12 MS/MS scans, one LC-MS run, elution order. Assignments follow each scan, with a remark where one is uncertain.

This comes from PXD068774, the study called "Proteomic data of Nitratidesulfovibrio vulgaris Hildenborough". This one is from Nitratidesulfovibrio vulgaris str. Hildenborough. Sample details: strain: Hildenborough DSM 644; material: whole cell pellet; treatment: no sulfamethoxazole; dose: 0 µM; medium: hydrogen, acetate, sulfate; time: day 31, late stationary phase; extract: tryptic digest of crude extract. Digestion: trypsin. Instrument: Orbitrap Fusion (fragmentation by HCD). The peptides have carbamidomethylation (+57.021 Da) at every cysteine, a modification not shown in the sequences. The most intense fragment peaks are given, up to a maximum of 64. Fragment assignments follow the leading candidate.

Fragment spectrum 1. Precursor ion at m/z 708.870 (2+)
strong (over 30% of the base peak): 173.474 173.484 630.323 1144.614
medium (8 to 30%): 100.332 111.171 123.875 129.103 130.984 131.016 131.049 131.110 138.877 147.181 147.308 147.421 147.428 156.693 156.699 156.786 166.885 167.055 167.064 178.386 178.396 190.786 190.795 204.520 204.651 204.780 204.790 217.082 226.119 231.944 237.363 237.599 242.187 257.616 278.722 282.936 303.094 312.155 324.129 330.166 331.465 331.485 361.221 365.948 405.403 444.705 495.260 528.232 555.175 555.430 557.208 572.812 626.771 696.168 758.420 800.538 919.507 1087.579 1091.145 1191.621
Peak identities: 361.221 y3 +VSR, 630.323 y6 +PGD, 758.420 y7 +K, 1087.579 y10 +SEL, 217.082 b2 +DT, 330.166 b3 +L, 312.155 b3-18, 528.232 b5-18
Best candidate: DTLSELKPGDVSR
Estimated confidence: good

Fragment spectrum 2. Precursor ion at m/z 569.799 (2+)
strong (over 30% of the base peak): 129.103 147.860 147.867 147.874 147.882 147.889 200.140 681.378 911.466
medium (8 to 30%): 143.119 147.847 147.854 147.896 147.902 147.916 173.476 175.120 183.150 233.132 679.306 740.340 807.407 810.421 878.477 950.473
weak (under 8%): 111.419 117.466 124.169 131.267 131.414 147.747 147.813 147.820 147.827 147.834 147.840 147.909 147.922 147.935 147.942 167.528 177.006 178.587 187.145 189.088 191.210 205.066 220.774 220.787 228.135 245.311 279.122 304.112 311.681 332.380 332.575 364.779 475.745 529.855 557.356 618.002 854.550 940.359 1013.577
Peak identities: 175.120 y1 +R, 681.378 y5, 810.421 y6 +E, 911.466 y7 +T, 228.135 b2 +NL, 200.140 a2
Best candidate: NLTEPVFYR
Estimated confidence: firm

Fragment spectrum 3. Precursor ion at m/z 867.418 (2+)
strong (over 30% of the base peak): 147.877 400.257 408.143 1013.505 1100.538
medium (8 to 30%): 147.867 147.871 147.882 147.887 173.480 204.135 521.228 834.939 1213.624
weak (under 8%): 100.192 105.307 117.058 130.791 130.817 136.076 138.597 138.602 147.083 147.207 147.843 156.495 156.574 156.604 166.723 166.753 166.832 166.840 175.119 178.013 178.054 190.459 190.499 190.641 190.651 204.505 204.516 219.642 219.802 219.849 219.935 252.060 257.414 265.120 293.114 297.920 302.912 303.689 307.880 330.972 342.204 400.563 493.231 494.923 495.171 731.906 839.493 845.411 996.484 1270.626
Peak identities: 175.119 y1 +R, 845.411 y7, 1013.505 y9 +PA, 1100.538 y10 +S, 1213.624 y11 +L, 293.114 b2 +YE, 408.143 b3 +D, 521.228 b4 +L, 996.484 y9-17, 265.120 a2, 493.231 a4, 342.204 int. DLL, 136.076 immonium Y
Best candidate: YEDLLSPAAQENIDR
Estimated confidence: firm

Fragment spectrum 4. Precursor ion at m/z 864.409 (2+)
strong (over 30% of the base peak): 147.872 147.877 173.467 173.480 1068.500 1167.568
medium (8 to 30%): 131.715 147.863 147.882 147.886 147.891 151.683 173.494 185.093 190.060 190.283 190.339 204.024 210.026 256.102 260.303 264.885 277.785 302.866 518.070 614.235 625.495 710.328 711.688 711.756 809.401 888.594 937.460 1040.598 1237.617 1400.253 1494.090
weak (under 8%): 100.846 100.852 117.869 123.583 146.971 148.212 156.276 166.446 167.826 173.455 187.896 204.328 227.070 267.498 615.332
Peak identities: 710.328 y5, 809.401 y6 +V, 937.460 y7 +Q, 1068.500 y8 +M, 1167.568 y9 +V
Best candidate: ETTTQVMQVCEVFR
Estimated confidence: good

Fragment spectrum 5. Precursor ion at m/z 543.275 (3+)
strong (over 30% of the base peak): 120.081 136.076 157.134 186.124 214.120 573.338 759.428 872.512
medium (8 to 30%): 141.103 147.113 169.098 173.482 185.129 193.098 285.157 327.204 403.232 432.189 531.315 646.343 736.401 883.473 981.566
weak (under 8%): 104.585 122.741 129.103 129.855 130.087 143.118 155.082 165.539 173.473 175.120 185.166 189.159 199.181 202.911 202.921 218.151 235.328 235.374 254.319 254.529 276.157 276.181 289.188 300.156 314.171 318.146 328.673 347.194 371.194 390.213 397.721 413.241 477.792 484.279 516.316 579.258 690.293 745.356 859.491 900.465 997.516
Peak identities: 147.113 y1 +K, 218.151 y2 +A, 289.188 y3 +A, 403.232 y4 +N, 516.316 y5 +I, 573.338 y6 +G, 736.401 y7 +Y, 883.473 y8 +F, 997.516 y9 +N, 185.129 b2 +AI, 314.171 b3 +E, 745.356 b7, 129.103 y1-18, 130.087 y1-17, 157.134 a2, 285.157 int. GIN, 318.146 int. PGY, 432.189 int. PGYN, 579.258 int. PGYNF, 120.081 immonium F, 136.076 immonium Y
Best candidate: AIEPGYNFYGINAAK
Estimated confidence: firm
Probable second peptide in the scan: NVIIDALAEK, 2+, precursor 543.31. Ions: 214.120 b2, 276.157 y2, 327.204 b3, 347.194 y3, 531.315 y5, 646.343 y6, 759.428 y7, 872.512 y8

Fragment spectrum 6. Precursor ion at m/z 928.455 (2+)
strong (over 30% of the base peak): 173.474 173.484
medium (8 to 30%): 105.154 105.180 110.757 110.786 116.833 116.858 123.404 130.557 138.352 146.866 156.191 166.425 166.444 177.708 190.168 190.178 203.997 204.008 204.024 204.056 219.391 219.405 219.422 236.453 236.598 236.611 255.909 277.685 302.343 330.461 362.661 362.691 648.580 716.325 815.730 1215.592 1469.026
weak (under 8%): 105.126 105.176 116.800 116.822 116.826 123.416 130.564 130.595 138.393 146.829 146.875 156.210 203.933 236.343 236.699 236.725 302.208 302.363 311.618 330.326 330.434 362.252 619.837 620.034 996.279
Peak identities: 716.325 y6, 1215.592 y11
Best candidate: QAGEAALASLDLPEDEAR
Estimated confidence: tentative

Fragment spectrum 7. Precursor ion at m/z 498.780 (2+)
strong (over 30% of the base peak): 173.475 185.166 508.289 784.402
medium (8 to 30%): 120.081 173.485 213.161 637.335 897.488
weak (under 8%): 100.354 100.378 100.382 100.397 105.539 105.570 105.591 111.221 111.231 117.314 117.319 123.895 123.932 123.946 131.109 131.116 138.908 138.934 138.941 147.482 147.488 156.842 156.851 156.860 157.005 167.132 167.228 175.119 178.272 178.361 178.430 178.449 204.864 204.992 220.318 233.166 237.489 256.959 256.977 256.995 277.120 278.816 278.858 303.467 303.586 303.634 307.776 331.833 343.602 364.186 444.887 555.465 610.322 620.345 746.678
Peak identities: 175.119 y1 +R, 508.289 y4 +GLY, 637.335 y5 +E, 784.402 y6 +F, 897.488 y7 +L, 213.161 b2 +VL, 185.166 a2, 277.120 int. FE, 120.081 immonium F
Best candidate: VLFEGLYR
Estimated confidence: firm

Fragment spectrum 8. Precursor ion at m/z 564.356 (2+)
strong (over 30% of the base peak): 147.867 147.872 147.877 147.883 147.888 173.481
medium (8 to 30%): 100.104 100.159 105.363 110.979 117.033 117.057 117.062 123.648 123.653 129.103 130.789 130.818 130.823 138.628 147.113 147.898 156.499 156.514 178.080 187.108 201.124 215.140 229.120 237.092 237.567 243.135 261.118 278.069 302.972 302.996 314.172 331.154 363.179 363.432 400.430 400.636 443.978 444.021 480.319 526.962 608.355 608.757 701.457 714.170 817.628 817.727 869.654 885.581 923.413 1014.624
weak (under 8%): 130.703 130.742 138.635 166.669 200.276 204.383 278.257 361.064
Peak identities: 147.113 y1 +K, 701.457 y6, 885.581 y8 +AI, 1014.624 y9 +E, 243.135 b2 +IE, 314.172 b3 +A, 129.103 y1-18, 215.140 a2
Best candidate: IEAIISLLQK
Estimated confidence: good

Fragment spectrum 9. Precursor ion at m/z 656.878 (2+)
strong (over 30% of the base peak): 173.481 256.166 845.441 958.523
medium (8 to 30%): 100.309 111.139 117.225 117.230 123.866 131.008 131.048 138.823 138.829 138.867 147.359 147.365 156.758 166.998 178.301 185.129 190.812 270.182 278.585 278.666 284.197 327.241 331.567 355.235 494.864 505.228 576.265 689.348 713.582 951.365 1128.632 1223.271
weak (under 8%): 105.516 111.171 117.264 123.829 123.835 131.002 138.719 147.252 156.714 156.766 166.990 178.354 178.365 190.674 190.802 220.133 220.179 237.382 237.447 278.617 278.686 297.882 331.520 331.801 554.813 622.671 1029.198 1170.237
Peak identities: 505.228 y5, 576.265 y6 +A, 689.348 y7 +L, 845.441 y9 +GV, 958.523 y10 +L, 1128.632 y12 +AV, 185.129 b2 +LA, 256.166 b3 +A, 355.235 b4 +V, 327.241 a4, 270.182 int. VLG, 284.197 int. AVL
Best candidate: LAAVLGVLAGDADK
Estimated confidence: firm

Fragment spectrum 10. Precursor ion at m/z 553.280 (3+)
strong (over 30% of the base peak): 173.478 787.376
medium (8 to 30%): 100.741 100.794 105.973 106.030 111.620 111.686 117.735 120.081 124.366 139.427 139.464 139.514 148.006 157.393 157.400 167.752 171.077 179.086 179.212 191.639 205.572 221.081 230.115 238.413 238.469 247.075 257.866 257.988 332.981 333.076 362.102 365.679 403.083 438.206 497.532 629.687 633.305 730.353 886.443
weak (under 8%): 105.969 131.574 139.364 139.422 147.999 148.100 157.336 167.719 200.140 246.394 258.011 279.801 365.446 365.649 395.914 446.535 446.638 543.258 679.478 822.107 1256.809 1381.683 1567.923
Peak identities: 633.305 y6, 730.353 y7 +P, 365.679 y7^2, 787.376 y8 +G, 886.443 y9 +V, 247.075 b2 +DM, 362.102 b3 +D
Best candidate: DMDLIALVGPNTGEGR
Estimated confidence: good

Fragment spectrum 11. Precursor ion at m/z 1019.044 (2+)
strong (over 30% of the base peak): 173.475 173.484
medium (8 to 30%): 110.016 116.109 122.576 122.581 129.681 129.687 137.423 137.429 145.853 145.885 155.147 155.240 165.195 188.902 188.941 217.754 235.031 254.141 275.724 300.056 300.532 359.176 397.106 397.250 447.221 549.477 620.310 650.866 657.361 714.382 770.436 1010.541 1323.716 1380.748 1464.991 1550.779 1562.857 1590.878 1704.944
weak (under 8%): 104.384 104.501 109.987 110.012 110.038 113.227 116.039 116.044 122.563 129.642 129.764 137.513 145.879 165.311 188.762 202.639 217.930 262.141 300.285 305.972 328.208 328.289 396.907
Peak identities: 262.141 y2 +DK, 447.221 y4 +NA, 657.361 y6 +PI, 714.382 y7 +G, 359.176 b3 +IMN, 770.436 b7, 1323.716 b12, 1380.748 b13 +G, 1590.878 b15 +PI, 1010.541 prec-17^2
Best candidate: IMNVVGRPVDELGPINADK
Estimated confidence: good

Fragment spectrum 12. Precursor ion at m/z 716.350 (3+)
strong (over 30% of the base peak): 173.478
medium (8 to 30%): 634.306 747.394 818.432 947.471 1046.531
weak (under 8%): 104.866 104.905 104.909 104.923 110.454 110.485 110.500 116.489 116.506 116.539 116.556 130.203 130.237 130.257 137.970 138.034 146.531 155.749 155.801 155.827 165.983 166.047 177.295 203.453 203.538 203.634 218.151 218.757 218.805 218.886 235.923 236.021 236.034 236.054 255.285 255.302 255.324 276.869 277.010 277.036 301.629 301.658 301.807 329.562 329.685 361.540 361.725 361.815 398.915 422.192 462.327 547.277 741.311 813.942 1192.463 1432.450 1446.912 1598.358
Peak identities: 218.151 y2 +AK, 547.277 y5 +DVD, 634.306 y6 +S, 747.394 y7 +I, 818.432 y8 +A, 947.471 y9 +E, 1046.531 y10 +V, 741.311 b8-18
Best candidate: EADEGASVVGSVVEAISDVDAK
Estimated confidence: good